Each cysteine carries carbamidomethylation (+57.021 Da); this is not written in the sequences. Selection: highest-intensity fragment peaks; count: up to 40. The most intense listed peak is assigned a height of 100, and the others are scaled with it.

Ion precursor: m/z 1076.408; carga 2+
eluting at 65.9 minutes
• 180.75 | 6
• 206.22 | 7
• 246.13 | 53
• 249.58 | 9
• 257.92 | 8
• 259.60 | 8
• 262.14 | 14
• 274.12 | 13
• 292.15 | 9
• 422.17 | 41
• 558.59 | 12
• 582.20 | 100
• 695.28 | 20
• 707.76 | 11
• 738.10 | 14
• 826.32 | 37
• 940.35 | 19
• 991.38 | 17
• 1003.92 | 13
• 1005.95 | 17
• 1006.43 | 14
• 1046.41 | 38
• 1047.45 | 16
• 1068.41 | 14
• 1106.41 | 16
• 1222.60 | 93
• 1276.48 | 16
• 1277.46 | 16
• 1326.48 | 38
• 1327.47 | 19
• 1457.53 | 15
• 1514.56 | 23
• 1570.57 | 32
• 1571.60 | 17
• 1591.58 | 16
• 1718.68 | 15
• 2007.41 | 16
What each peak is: y2 at 262.14, y3 at 422.17, y4 at 582.20, y5 at 695.28, y6 at 826.32, y8 at 1046.41, y12 at 1514.56, y14 at 1718.68, b2 at 274.12, b8 at 991.38, b9 at 1106.41, b11 at 1326.48, b12 at 1457.53, a2 at 246.13
Proposed sequence: CICGFTHDDGYMICCDK
Chance of being right: 99%
Mods: only the fixed ones | Formula: C87H130N24O30S5 | Monoisotopic mass: 2150.7988 Da | Share of listed intensity explained: 52% | From protein: Inactive histone-lysine N-methyltransferase 2E (KMT2E, Q8IZD2) | Location: 121-137 | Stretches of unproven order: C1-I2, G4-F5, T6-D8, G10-Y11, D16-K17

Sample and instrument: Sample source (organism): Homo sapiens. Recorded for this sample: strain: K562; treatment: none (nuclear proteome); extract: nuclear extract, FASP digest; method: label-free, SAX fractionation; fraction: SAX pH 4. The proteins underwent trypsin digestion. Fragmentation by HCD.